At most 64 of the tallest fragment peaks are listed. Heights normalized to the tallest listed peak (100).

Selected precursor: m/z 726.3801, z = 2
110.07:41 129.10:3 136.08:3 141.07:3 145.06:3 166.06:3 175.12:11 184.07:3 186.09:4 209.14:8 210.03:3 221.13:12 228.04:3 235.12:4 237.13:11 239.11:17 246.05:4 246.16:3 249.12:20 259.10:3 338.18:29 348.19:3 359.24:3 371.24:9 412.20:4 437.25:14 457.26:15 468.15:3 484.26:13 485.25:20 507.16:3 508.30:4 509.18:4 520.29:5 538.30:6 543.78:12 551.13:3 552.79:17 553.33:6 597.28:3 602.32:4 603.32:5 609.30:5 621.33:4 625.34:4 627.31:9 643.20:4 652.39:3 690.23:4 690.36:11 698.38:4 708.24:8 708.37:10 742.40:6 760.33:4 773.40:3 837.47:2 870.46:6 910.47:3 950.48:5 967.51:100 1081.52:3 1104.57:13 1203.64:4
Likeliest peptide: TFVHPQSFHPVR
Posterior probability: 0.99
Error: -0.9 ppm
Explained intensity: 61%
Bonds covered: 8 of 11
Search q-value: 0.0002
Organism: Phaffia rhodozyma
Observed mass: 1450.746 Da
Peak labels: 175.12 = y1, 371.24 = y3, 508.30 = y4, 742.40 = y6, 870.46 = y7, 967.51 = y8, 484.26 = y8²⁺, 1104.57 = y9, 552.79 = y9²⁺, 1203.64 = y10, 602.32 = y10²⁺, 249.12 = b2, 348.19 = b3, 485.25 = b4, 1081.52 = b9, 950.48 = y8-NH3, 543.78 = y9-H2O²⁺, 221.13 = a2, 457.26 = a4, 209.14 = int. VH-CO, 235.12 = int. HP, 237.13 = int. VH, 597.28 = int. PQSFH, 110.07 = imm(H)

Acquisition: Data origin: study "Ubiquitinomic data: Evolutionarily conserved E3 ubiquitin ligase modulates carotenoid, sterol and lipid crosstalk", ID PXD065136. The sample derives from Phaffia rhodozyma. The sample: strain: CBS 6938; genotype: wild type; material: cells; time: 12 h culture; extract: K-ε-GG ubiquitin remnant peptide enrichment. The proteins were cleaved with trypsin. MS/MS on Q Exactive HF-X, fragmentation by HCD.